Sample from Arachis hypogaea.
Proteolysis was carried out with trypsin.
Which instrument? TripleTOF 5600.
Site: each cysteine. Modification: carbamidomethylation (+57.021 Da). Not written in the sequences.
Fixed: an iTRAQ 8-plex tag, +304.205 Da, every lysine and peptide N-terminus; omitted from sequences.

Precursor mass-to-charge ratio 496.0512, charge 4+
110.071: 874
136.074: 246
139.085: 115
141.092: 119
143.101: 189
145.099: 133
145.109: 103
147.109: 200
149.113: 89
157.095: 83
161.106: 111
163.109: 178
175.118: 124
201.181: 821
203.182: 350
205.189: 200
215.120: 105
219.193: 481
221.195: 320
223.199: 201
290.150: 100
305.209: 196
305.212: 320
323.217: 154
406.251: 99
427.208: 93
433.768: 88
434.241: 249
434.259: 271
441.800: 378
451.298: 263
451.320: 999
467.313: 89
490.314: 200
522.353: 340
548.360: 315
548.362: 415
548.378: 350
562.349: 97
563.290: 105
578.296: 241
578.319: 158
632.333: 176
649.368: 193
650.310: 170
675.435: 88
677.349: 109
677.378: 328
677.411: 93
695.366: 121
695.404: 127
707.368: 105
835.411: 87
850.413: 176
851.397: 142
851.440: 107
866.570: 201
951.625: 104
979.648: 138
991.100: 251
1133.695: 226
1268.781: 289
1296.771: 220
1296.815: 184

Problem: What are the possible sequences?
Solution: EKLPGYHPK [very strong, 99%]

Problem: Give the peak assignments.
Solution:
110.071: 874 Imm-H
136.074: 246 Imm-Y
139.085: 115 ?
141.092: 119 ?
143.101: 189 ?
145.099: 133 ?
145.109: 103 ?
147.109: 200 ?
149.113: 89 ?
157.095: 83 ?
161.106: 111 ?
163.109: 178 ?
175.118: 124 ?
201.181: 821 ?
203.182: 350 ?
205.189: 200 ?
215.120: 105 ?
219.193: 481 ?
221.195: 320 ?
223.199: 201 ?
290.150: 100 ?
305.209: 196 ?
305.212: 320 tag ion
323.217: 154 ?
406.251: 99 ?
427.208: 93 ?
433.768: 88 ?
434.241: 249 ?
434.259: 271 b1+
441.800: 378 ?
451.298: 263 ?
451.320: 999 y1+
467.313: 89 ?
490.314: 200 b3++
522.353: 340 ?
548.360: 315 ?
548.362: 415 ?
548.378: 350 y2+
562.349: 97 ?
563.290: 105 ?
578.296: 241 ?
578.319: 158 ?
632.333: 176 ?
649.368: 193 ?
650.310: 170 ?
675.435: 88 ?
677.349: 109 ?
677.378: 328 ?
677.411: 93 ?
695.366: 121 ?
695.404: 127 ?
707.368: 105 ?
835.411: 87 ?
850.413: 176 ?
851.397: 142 ?
851.440: 107 ?
866.570: 201 b2+
951.625: 104 ?
979.648: 138 b3+
991.100: 251 ?
1133.695: 226 b5+
1268.781: 289 a6+
1296.771: 220 b6+
1296.815: 184 ?

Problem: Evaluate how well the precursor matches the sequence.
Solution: -8.4 ppm, based on a calculated m/z of 496.0554.